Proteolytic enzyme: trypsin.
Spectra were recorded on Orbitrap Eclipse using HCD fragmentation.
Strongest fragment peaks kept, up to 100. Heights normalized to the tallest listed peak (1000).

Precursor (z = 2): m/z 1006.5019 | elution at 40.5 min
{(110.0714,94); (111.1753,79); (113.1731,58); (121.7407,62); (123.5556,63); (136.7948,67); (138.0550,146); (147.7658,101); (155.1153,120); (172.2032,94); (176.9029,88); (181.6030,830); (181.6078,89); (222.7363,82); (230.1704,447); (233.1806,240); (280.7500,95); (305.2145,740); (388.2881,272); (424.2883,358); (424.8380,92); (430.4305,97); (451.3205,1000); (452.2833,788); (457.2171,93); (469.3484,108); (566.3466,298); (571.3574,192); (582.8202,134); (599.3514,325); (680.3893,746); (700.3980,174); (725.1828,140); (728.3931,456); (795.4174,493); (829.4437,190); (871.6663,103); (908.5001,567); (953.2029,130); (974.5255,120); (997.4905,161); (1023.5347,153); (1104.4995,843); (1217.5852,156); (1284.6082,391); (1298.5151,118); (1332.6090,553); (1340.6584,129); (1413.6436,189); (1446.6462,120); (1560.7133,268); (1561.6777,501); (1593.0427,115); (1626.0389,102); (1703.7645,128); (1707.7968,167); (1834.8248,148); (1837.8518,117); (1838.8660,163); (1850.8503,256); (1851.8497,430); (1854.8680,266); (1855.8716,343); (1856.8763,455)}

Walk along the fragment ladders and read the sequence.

The precursor ion at m/z 1006.5019 carries charge 2+, so its neutral mass is 2010.989 Da.

Beginning at water plus a proton (19.018), read the y ions from the C-terminus:
y1 451.3205: +432.3027 = K(+304.21)
y2 566.3466: +115.0261 = D
y3 680.3893: +114.0427 = N
y4 795.4174: +115.0281 = D
y5 908.5001: +113.0827 = L/I
y6 1023.5347: +115.0346 = D
y8 1284.6082: +261.0735 = a gap that could be C(+57.02) + T, or M(+15.99) + N
y9 1413.6436: +129.0354 = E
y10 1560.7133: +147.0697 = F
Step from the last y ion to MH+: 451.28 = F with the terminal +304.21

b series, N-terminal residue first, counted from a proton (1.007):
b1 452.2833: +451.2760 = F with the terminal +304.21
b2 599.3514: +147.0681 = F
b3 728.3931: +129.0417 = E
b4 829.4437: +101.0506 = T
b6 1104.4995: +275.0558 = a gap that could be C(+57.02) + D
b7 1217.5852: +113.0857 = L/I
b8 1332.6090: +115.0238 = D
b9 1446.6462: +114.0372 = N
b10 1561.6777: +115.0315 = D
Subtract the last b ion from the whole peptide (MH+, less water): 432.31 = K(+304.21)

Across the two ladders, b 829.4437 to the complement of y 1023.5347: 160.03 = C(+57.02)

The peptide matched here is [TMTpro]-FFETC[Carbamidomethyl]DLDNDK[TMTpro]; its mass is calculated as 2010.985 Da. The masses do not tell L from I, so that choice is not read from the ladders.

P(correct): 99%
Fragment matches: 305.2145: cleaved tag; 424.2883: a1; 451.3205: y1; 452.2833: b1; 566.3466: y2; 571.3574: a2; 599.3514: b2; 680.3893: y3; 700.3980: a3; 728.3931: b3; 795.4174: y4; 829.4437: b4; 908.5001: y5; 997.4905: precursor-H2O++; 1023.5347: y6; 1104.4995: b6; 1217.5852: b7; 1284.6082: y8; 1332.6090: b8; 1413.6436: y9; 1446.6462: b9; 1560.7133: y10; 1561.6777: b10